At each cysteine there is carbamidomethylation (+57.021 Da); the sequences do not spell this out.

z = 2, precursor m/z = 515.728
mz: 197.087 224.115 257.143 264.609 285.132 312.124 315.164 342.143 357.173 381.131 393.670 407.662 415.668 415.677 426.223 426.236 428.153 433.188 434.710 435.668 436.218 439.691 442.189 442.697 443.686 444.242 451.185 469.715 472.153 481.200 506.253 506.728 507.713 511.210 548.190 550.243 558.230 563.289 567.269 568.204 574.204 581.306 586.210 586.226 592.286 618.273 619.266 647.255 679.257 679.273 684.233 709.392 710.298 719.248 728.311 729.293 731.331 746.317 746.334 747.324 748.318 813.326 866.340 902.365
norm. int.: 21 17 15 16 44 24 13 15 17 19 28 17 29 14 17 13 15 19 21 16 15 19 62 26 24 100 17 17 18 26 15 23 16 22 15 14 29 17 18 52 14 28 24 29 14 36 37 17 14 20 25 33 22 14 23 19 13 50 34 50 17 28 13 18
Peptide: FHQHCSSK
Confidence in the match: 98%
Other possibilities: none found
PTMs: only the fixed ones | Intensity explained: 24% | Bonds covered: 4 of 7 | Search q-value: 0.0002
Labelled peaks: 481.200 -> y4; 618.273 -> y5; 746.317 -> y6; 442.189 -> y7^2; 285.132 -> b2; 550.243 -> b4; 728.311 -> y6-18; 729.293 -> y6-17; 433.188 -> y7-18^2; 866.340 -> b7-18; 257.143 -> a2; 506.728 -> p-18^2; 472.153 -> HCSS internal

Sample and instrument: The sample was prepared from Homo sapiens. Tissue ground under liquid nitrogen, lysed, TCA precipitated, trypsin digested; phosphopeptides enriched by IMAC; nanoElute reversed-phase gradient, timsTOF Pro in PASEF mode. The protease here was trypsin.